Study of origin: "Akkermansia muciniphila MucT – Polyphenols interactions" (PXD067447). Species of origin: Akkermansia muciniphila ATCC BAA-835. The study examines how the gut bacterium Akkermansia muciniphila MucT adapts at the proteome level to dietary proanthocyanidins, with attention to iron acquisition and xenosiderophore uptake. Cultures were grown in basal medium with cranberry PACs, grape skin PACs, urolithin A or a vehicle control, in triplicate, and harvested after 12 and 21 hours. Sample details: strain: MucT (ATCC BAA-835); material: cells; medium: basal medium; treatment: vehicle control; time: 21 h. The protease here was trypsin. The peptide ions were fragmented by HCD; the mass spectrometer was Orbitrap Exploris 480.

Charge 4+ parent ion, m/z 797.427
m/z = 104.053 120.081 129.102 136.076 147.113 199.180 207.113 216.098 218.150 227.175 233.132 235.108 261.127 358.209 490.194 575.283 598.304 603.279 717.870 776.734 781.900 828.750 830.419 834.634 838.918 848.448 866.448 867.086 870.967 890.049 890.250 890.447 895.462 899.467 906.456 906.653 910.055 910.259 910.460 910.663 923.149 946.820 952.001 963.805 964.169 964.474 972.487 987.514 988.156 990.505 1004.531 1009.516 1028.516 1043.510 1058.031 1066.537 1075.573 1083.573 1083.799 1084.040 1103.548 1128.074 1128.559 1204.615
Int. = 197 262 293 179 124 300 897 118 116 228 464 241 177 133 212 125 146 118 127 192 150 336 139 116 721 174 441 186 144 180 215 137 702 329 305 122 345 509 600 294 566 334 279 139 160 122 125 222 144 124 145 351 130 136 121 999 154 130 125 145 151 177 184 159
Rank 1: IIAPEISGHDATLQPAIDKIMIDLDGTPNK
Confidence: 60%
Neutral mass: 3185.679 Da
Fragment ions: {"y1+": 147.113, "y3+": 358.209, "y9+": 972.487, "y10+": 1103.548, "y16++": 870.967, "y28+++": 987.514, "b2+": 227.175, "y1-H2O+": 129.102, "a2+": 199.180, "imm M": 104.053}
Probably mixed in: M[+15.9949]INDLINQMVEAGVHLGHQTR, 3+, precursor 798.07. Ions: b2+ 261.127, b4+ 490.194, y5+ 598.304, b5+ 603.279, y7+ 848.448, y10+ 1075.573, y11+ 1204.615